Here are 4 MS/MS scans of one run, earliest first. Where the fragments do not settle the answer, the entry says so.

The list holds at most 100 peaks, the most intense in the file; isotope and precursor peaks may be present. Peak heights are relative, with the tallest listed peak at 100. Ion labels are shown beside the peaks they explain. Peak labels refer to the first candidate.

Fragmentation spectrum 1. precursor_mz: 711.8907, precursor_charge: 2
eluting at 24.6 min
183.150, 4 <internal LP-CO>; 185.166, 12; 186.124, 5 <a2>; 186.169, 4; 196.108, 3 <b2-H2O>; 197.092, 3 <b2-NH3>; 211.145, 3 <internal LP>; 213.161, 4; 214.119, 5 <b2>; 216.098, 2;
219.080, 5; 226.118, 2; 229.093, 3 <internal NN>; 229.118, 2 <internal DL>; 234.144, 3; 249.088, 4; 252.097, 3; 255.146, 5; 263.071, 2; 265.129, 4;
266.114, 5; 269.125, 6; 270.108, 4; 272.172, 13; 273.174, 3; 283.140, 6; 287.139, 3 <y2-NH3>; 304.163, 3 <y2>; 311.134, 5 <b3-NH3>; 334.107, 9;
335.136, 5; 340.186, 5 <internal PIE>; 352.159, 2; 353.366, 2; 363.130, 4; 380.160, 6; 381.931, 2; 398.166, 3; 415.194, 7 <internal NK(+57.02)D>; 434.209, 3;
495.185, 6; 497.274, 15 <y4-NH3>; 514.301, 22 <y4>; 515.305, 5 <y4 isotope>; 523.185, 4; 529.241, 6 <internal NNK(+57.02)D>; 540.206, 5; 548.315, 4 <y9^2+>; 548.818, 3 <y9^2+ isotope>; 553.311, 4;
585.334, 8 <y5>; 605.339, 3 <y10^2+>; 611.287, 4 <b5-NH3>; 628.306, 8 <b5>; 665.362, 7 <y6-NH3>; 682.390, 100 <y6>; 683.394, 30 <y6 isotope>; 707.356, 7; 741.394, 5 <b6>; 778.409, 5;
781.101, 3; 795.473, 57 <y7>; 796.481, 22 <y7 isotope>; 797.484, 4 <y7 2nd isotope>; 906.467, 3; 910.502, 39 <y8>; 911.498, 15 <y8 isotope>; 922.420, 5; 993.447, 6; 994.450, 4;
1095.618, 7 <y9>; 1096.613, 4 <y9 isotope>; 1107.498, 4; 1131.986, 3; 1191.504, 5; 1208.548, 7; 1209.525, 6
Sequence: VNNK(+57.02)DLPAPIER
Match probability: 75%
Runners-up: something else, probability 25%
Neutral mass: 1421.767 Da

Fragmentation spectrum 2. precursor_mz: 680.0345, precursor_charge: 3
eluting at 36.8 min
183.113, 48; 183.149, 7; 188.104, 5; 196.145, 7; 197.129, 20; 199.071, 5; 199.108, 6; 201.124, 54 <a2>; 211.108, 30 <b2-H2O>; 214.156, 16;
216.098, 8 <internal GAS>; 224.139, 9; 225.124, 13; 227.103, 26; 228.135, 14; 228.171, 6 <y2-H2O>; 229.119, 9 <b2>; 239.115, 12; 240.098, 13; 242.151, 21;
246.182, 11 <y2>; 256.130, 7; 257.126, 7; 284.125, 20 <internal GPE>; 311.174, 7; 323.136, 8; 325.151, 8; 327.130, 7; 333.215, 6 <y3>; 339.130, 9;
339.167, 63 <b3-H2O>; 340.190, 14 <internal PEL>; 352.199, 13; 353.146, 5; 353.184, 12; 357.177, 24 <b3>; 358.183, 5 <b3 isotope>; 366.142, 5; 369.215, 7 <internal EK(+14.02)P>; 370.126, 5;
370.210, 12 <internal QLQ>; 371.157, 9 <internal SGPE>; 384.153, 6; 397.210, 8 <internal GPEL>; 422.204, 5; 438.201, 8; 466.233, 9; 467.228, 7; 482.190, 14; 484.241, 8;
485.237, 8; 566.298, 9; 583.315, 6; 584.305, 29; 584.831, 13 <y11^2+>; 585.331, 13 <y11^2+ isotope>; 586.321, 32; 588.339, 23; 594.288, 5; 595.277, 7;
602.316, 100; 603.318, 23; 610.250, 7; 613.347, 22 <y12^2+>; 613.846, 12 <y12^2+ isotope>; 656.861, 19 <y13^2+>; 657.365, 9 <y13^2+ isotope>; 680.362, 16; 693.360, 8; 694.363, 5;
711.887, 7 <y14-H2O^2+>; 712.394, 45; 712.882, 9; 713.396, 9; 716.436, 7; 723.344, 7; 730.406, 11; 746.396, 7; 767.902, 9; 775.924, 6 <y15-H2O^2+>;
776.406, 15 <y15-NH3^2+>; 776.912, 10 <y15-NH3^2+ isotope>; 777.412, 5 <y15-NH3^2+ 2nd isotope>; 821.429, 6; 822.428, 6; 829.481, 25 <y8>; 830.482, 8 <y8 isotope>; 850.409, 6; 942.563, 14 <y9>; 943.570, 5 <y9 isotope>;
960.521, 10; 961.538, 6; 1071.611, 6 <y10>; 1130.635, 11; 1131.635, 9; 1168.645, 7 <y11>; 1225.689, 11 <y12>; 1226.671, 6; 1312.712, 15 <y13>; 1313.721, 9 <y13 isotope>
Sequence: EVQLQQSGPELEK(+14.02)PGASVK
Match probability: 50%
Runners-up: EVQLQQSGPELE(+14.02)KPGASVK, probability 35%; something else, probability 15%
Localization is not certain.
Neutral mass: 2037.082 Da

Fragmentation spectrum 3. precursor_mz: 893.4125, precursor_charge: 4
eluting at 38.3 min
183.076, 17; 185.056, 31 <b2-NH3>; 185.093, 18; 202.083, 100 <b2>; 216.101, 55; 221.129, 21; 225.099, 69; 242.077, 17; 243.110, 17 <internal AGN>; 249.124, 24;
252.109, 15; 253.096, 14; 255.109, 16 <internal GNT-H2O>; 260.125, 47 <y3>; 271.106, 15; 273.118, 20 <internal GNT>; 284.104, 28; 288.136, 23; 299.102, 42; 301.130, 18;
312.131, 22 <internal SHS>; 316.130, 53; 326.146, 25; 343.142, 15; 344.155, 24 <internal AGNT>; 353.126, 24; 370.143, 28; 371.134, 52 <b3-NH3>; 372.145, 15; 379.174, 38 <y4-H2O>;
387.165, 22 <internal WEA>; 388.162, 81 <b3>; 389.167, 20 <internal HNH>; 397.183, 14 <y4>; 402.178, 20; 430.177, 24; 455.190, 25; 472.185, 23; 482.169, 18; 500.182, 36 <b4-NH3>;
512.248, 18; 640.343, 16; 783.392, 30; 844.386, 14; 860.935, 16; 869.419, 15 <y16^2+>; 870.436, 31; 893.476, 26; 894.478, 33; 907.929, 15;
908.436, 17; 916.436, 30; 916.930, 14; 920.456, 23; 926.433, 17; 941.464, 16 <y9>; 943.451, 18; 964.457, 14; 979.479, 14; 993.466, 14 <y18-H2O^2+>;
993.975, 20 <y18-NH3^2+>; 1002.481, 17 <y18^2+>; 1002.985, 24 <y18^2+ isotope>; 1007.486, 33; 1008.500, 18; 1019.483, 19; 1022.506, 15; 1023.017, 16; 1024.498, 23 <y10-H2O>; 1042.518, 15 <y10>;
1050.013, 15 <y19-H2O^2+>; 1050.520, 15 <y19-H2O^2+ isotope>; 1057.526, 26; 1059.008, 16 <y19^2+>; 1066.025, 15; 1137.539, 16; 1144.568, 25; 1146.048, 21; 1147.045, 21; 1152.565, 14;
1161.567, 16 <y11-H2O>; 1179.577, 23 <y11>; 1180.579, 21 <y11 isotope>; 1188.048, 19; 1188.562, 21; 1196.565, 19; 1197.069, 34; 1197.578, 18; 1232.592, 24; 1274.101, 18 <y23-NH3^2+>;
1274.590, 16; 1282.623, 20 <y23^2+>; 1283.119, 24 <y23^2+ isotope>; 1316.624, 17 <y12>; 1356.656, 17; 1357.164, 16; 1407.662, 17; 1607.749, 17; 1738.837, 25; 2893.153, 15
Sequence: SNWEAGNTFTC(+57.02)SVLHEGLHNHHTEKSLSHSPG
Match probability: 90%
Elemental formula: C152H224N48O51S; Monoisotopic mass: 3569.6131 Da; Cleavages seen: 12 of 31; Neutral mass: 3569.621 Da

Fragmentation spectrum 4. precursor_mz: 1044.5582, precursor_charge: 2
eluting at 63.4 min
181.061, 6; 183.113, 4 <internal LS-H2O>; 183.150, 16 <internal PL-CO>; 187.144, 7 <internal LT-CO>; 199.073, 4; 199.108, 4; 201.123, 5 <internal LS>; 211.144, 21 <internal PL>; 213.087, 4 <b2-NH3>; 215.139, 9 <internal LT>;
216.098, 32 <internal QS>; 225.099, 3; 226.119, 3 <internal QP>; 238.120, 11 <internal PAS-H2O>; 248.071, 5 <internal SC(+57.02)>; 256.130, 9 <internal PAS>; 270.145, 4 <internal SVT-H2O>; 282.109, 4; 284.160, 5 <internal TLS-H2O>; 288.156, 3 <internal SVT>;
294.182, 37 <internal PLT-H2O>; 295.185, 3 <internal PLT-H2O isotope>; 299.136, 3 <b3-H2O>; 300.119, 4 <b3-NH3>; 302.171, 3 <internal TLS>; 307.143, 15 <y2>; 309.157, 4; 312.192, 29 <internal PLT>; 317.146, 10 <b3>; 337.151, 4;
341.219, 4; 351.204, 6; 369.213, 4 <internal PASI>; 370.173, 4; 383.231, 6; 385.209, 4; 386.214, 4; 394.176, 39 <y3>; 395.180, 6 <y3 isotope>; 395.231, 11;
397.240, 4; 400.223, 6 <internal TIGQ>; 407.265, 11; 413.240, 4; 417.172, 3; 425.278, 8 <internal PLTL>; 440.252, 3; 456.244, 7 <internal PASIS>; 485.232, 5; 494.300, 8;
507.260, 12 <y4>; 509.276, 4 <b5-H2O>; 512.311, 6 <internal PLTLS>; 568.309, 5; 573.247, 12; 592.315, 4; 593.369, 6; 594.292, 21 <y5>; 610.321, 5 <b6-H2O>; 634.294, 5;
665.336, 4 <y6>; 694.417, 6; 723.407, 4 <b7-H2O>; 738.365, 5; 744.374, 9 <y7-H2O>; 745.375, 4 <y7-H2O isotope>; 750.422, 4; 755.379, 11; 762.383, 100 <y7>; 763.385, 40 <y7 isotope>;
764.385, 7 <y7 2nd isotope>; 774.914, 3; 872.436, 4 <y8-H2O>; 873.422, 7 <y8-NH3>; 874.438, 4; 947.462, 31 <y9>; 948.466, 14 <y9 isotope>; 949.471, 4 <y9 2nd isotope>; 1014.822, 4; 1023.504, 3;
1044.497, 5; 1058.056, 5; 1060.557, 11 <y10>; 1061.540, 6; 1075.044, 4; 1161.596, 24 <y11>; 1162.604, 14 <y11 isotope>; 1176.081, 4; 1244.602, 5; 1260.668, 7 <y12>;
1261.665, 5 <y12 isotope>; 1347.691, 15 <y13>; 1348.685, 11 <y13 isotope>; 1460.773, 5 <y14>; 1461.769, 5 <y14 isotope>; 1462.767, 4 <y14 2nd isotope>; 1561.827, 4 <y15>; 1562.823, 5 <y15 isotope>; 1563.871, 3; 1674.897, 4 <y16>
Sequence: TQSPLTLSVTIGQPASISC(+57.02)K
Match probability: 99%
Elemental formula: C89H154N24O31S; Monoisotopic mass: 2087.0933 Da; Cleavages seen: 15 of 19; Neutral mass: 2087.102 Da

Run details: enzyme=trypsin. Instrument: Q Exactive, HCD.